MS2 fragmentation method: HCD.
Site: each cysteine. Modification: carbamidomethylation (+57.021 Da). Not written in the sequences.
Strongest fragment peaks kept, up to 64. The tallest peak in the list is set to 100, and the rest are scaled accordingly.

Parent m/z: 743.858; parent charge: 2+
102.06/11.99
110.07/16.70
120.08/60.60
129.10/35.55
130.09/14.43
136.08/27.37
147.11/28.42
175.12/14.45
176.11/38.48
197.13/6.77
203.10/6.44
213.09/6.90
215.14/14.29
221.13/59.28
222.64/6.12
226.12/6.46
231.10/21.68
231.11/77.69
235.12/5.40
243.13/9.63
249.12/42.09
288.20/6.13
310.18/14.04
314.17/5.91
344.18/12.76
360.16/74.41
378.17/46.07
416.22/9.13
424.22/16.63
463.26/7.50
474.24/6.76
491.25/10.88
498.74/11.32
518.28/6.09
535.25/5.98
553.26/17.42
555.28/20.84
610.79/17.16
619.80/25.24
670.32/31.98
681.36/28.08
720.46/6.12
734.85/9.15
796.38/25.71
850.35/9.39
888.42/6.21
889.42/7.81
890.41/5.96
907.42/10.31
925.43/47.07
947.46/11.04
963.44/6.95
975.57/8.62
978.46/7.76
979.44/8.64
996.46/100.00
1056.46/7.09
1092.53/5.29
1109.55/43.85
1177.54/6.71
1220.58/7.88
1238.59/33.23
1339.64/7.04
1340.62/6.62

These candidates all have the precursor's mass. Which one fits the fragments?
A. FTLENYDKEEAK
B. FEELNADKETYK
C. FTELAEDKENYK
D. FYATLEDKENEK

C, sequence FTELAEDKENYK.

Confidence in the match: secure, 99%
Peaks accounted for: {"102.06": "immonium E", "120.08": "immonium F", "129.10": "y1-H2O", "130.09": "y1-NH3", "136.08": "immonium Y", "147.11": "y1", "203.10": "internal-TE-CO", "213.09": "internal-TE-H2O", "215.14": "internal-EL-CO", "221.13": "a2", "231.10": "internal-TE", "231.11": "b2-H2O", "243.13": "internal-EL", "249.12": "b2", "310.18": "y2", "314.17": "internal-ELA", "344.18": "internal-TEL", "360.16": "b3-H2O", "378.17": "b3", "424.22": "y3", "463.26": "a4", "491.25": "b4", "498.74": "y8++", "535.25": "y4-H2O", "553.26": "y4", "555.28": "y9++", "610.79": "y10-H2O++", "619.80": "y10++", "670.32": "y11++", "681.36": "y5", "734.85": "precursor-H2O++", "796.38": "y6", "907.42": "y7-H2O", "925.43": "y7", "978.46": "y8-H2O", "979.44": "y8-NH3", "996.46": "y8", "1092.53": "y9-NH3", "1109.55": "y9", "1177.54": "b10", "1220.58": "y10-H2O", "1238.59": "y10", "1339.64": "y11"}